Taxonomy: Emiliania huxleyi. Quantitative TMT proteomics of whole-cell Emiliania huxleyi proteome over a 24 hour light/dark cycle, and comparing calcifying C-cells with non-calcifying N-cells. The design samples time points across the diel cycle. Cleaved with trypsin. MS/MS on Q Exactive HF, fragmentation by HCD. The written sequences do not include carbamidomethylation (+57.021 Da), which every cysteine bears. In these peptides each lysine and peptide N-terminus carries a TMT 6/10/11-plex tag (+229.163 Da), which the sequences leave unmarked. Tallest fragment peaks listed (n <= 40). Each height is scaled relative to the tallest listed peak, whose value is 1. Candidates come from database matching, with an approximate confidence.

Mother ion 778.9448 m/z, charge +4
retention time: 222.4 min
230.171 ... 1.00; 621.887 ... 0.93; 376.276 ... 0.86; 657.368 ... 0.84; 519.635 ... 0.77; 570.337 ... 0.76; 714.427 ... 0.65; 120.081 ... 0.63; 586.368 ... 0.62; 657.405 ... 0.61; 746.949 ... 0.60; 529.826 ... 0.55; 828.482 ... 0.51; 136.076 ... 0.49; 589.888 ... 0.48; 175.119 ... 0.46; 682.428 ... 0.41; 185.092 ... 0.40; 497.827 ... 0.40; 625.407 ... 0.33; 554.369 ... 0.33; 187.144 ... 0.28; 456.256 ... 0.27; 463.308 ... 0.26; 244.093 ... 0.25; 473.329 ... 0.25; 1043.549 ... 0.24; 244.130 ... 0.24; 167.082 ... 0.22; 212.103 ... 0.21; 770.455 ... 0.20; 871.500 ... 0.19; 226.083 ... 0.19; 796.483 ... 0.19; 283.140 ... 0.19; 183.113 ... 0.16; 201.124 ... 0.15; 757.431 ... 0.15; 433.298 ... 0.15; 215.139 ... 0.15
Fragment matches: 175.119 [y1] | 570.337 [y5] | 657.368 [y6] | 770.455 [y7] | 871.500 [y8] | 1043.549 [y10] | 529.826 [b5(2+)] | 586.368 [b6(2+)] | 621.887 [b7(2+)] | 657.405 [b8(2+)] | 714.427 [b9(2+)] | 828.482 [b11(2+)] | 456.256 [y4-NH3] | 167.082 [internal-SP-H2O] | 183.113 [internal-VT-H2O] | 185.092 [internal-SP] | 187.144 [internal-TL-CO] | 201.124 [internal-VT] | 212.103 [internal-PN] | 215.139 [internal-TL] | 226.083 [internal-NE-H2O] | 244.093 [internal-NE] | 283.140 [internal-PNA] | 230.171 [tag ion]
Matches:
1) M(ox)KPVQLAANEVVTTLGDTLSPNALR, confident, 99%
Formula: C130[13C]8H236N34[15N]2O42S; Explained intensity: 60%